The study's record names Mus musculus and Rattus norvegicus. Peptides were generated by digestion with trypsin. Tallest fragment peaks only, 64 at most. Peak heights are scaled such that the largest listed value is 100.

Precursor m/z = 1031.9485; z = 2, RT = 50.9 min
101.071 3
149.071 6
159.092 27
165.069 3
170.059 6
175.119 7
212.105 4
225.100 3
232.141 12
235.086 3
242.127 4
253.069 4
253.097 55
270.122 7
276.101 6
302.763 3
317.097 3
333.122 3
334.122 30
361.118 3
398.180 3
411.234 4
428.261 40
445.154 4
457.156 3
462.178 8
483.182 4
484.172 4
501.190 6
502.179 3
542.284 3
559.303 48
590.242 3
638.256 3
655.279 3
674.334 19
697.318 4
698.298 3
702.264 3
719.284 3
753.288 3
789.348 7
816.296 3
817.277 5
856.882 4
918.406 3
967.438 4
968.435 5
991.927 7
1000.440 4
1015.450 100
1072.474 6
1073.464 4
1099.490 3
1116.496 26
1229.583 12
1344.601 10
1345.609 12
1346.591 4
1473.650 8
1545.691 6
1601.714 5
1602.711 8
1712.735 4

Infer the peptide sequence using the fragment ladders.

Taking the precursor at m/z 1031.9485 with its charge of 2+, we get a neutral mass of 2061.882 Da.

Start at 19.018 (water plus a proton) and follow the y series from the C-terminus:
y1 175.119: +156.101 = R
y2 232.141: +57.022 = G
y4 428.261: +196.120 = a mass that would fit P + V
y5 559.303: +131.042 = M
y6 674.334: +115.031 = D
y7 789.348: +115.014 = D
y8 918.406: +129.058 = E
y9 1015.450: +97.044 = P
y10 1116.496: +101.046 = T
y11 1229.583: +113.087 = L/I
y12 1344.601: +115.018 = D
y13 1473.650: +129.049 = E
y(n) 1601.714: +128.064 = a mass that would fit Q, or A + G
From the last y ion to the whole peptide (MH+): 461.18 = an open gap

b ladder (N-terminus first), start = proton (1.007):
b2 334.122: +333.115 = a mass that would fit M(+15.99) + W
b3 462.178: +128.056 = Q
b(n) 590.242: +128.064 = a mass that would fit Q, or A + G
b(n) 719.284: +129.042 = E

Partial sequence: [333.115]Q[128.064]EDLTPEDDM[196.120]GR. Any L could be I.

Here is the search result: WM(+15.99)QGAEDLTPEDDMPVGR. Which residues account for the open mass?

- WM(+15.99): calculated 333.115, observed 333.115
- GA: calculated 128.059, observed 128.064
- PV: calculated 196.121, observed 196.120
Whole peptide: calculated 2061.877 Da, measured 2061.882.

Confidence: firm, 99%
Annotated peaks: 175.12: y1, 232.14: y2, 428.26: y4, 559.30: y5, 674.33: y6, 789.35: y7, 918.41: y8, 1015.45: y9, 1116.50: y10, 1229.58: y11, 1344.60: y12, 1473.65: y13, 1601.71: y15, 334.12: b2, 462.18: b3, 590.24: b5, 719.28: b6, 411.23: y4-NH3, 542.28: y5-NH3, 1099.49: y10-NH3, 1712.74: y16-NH3, 856.88: y16-NH3++, 270.12: b2-CH4SO, 398.18: b3-CH4SO, 445.15: b3-NH3, 501.19: b4-H2O, 502.18: b4-NH3, 655.28: b6-CH4SO, 702.26: b6-NH3, 816.30: b7-H2O, 817.28: b7-NH3, 276.10: int(M(+15.99)Q), 333.12: int(M(+15.99)QG), 457.16: int(PEDD), 101.07: immonium Q, 159.09: immonium W, 1345.61: y12 iso1, 1602.71: y15 iso1